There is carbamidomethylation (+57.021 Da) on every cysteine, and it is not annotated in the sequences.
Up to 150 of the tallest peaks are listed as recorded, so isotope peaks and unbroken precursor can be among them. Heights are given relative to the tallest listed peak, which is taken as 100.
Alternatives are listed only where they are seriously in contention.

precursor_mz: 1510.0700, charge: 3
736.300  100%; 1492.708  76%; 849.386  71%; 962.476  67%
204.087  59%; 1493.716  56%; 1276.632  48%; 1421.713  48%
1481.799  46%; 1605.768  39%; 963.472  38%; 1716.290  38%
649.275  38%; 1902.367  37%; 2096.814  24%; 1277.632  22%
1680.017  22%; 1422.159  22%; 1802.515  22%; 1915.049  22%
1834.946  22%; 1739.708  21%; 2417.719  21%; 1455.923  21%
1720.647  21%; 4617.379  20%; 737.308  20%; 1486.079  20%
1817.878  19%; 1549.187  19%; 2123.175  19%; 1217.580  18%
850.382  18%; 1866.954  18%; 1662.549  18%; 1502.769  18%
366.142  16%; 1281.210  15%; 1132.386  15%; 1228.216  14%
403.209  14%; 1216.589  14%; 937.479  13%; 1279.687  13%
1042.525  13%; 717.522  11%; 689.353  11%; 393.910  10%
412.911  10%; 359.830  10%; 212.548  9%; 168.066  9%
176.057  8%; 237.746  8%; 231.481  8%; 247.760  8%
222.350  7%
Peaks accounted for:
403.209	y(3)
649.275	y(5)
736.300	y(6)
737.308	y(6) 13C
849.386	y(7)
850.382	y(7) 13C
937.479	b(8)-NH3
962.476	y(8)
963.472	y(8) 13C
1216.589	b(10)
1276.632	y(11)
1277.632	y(11) 13C
1492.708	y(13)
1493.716	y(13) 13C
1605.768	y(14)
1817.878	y(16)-NH3
ID: LDNLQQEIDFLTALYQAELSQMQTQISETNVILSMDNNR selected as M+1
Estimated confidence: 35%

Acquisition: The sample was prepared from Homo sapiens. Conditions of this sample: strain: HEK293T; material: virus-like particles; genotype: GAG-eDHFR bait; treatment: methotrexate-linked tamoxifen. Cleaved with trypsin. For these spectra the fragmentation method was HCD.